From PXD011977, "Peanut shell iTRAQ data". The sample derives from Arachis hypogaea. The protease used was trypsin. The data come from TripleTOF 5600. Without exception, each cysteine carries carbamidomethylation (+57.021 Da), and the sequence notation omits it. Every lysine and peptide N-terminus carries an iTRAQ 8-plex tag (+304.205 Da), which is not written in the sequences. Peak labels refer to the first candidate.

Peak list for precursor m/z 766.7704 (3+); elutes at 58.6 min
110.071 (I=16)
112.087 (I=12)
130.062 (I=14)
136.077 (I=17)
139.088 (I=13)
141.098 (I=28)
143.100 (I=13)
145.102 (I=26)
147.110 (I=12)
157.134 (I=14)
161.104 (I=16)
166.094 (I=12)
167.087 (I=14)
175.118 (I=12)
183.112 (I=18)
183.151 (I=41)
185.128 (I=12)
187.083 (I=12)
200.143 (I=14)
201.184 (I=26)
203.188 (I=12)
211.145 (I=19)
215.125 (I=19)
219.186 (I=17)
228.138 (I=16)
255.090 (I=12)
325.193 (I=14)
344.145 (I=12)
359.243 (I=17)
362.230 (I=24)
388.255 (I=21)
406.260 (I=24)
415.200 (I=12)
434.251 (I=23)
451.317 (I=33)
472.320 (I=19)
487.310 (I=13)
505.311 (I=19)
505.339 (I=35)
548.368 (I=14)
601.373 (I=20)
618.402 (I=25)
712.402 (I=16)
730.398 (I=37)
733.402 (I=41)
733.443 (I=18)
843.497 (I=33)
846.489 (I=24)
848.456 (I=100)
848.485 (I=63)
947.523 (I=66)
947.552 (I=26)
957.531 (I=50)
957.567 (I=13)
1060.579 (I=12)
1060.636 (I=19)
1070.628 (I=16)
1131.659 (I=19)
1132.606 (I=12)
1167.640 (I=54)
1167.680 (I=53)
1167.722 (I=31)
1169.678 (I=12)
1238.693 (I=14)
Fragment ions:
112.087  imm(R-NH3)
175.118  y1
344.145  internal-IDD
359.243  y3
406.260  b1
472.320  y4
487.310  b2-H2O
601.373  y5
618.402  b3
712.402  y6-H2O
730.398  y6
733.443  b4
843.497  y7
848.456  b5
947.523  b6
957.531  y8
1060.636  b7
1070.628  y9
1131.659  b8
1167.680  y10
1238.693  y11
Candidate: TVIDDVLAPLNLEEIAIR [confident]
Elemental formula: C96[13C]7H176N25[15N]O32
Error: -11.1 ppm
Matched intensity: 40%
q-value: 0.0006
Protein: MI domain-containing protein (Ahy_B01g054119, A0A445ATC1)
Protein positions: 527-544
Organism: Arachis hypogaea
Residues the ladder does not order: V2-I3, A16-I17